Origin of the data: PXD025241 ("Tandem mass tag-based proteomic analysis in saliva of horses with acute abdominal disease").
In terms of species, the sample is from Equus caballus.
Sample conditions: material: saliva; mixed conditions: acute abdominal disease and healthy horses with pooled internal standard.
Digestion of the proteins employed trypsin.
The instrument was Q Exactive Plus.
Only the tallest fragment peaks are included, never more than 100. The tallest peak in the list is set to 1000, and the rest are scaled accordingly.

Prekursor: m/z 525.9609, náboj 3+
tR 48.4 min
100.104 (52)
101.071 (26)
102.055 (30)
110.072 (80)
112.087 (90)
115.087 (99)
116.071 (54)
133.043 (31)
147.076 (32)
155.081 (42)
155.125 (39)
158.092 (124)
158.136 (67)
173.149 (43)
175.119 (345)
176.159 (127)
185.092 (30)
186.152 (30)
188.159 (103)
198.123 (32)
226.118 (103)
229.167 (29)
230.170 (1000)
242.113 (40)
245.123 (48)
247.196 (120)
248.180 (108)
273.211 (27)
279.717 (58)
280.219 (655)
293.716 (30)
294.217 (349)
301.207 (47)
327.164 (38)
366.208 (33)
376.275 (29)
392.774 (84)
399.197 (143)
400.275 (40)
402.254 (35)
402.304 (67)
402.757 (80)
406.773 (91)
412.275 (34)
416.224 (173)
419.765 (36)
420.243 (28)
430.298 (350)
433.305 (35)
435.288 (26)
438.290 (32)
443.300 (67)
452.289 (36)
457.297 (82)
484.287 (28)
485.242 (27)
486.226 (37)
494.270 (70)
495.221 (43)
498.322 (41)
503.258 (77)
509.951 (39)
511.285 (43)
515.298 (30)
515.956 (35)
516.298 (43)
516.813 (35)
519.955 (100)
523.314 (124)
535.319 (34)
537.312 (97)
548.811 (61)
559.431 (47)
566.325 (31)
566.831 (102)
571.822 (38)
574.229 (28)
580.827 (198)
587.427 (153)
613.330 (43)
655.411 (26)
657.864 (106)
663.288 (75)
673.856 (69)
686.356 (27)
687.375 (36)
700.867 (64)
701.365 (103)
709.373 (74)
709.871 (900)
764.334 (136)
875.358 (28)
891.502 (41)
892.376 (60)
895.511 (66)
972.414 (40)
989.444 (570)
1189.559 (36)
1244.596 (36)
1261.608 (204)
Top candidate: (tmt)-K(tmt)PQTC(cam)SPGSR
Match probability: 0.99
Could also be: none
Modified residues: a TMT 6/10/11-plex tag on the N-terminus, a TMT 6/10/11-plex tag on K1 and carbamidomethylation on C5 | Molecular formula: C60[13C]8H116N18[15N]2O20S | Protein match: Lymphocyte antigen 6 family member D (LY6D, F7B610) | Measured neutral mass: 1574.861 Da | Stretches of unproven order: P2-Q3, P7-G8
Peaks accounted for: 101.07 = immonium Q, 112.09 = immonium R-NH3, 133.04 = immonium C(cam), 158.09 = y1-NH3, 175.12 = y1, 230.17 = cleaved tag, 242.11 = int. SPG, 245.12 = y2-NH3, 294.22 = b1^2+, 327.16 = int. PQT, 399.20 = y4-NH3, 406.77 = b3^2+, 416.22 = y4, 457.30 = b4^2+, 485.24 = y5-H2O, 486.23 = y5-NH3, 495.22 = y9^2+, 503.26 = y5, 519.96 = precursor-H2O^3+, 537.31 = b5^2+, 559.43 = a1, 571.82 = b6-H2O^2+, 574.23 = int. PQTC(cam)S, 580.83 = b6^2+, 587.43 = b1, 657.86 = b8^2+, 663.29 = y6, 764.33 = y7, 875.36 = y8-NH3, 972.41 = y9-NH3, 989.44 = y9